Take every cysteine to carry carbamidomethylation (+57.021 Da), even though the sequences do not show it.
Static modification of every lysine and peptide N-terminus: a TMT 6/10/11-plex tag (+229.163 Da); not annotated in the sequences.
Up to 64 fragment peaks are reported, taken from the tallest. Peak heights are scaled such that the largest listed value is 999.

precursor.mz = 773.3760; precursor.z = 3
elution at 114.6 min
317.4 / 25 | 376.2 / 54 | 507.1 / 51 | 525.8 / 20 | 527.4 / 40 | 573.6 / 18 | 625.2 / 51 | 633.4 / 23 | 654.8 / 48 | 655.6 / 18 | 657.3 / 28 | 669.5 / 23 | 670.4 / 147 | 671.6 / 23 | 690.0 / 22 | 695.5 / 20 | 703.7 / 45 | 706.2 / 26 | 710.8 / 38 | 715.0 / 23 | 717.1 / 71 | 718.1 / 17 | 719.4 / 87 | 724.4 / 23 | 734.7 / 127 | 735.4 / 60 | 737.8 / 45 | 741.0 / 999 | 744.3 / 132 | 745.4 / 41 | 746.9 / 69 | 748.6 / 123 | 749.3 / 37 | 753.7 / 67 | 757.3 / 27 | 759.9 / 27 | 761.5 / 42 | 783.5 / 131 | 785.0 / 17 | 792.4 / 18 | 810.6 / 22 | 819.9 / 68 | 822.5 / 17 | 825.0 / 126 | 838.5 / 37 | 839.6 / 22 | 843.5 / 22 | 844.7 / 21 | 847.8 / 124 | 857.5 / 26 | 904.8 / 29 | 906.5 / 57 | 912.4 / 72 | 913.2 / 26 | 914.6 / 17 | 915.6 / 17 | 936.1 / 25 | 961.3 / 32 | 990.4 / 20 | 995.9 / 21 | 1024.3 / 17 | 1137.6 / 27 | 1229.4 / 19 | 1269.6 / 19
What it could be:
- S[Phospho]LDGASVSENHEIYMK (good, 95%)
Theoretical neutral mass: 2317.1067 Da
Intensity explained: 55%
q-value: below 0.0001
Precursor neutral mass: 2317.106 Da
Peak labels: y1 at 376.2 | b3-H3PO4 at 527.4 | b3 at 625.2 | b11-H3PO4^2+ at 654.8 | y3 at 670.4 | b11^2+ at 703.7 | b12-H3PO4^2+ at 719.4 | b5-H2O at 735.4 | precursor-H3PO4^3+ at 741.0 | y4 at 783.5 | b13^2+ at 825.0 | y13^2+ at 847.8 | b14-H3PO4^2+ at 857.5 | b14^2+ at 906.5 | y5 at 912.4 | b10 at 1269.6

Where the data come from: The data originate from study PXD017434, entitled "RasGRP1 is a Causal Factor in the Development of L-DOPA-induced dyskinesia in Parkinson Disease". The sample was sourced from Mus musculus. Digestion of the proteins employed trypsin. Instrument used: Orbitrap Fusion. Fragmentation used: CID. Fragment m/z values are accurate only to about 0.5.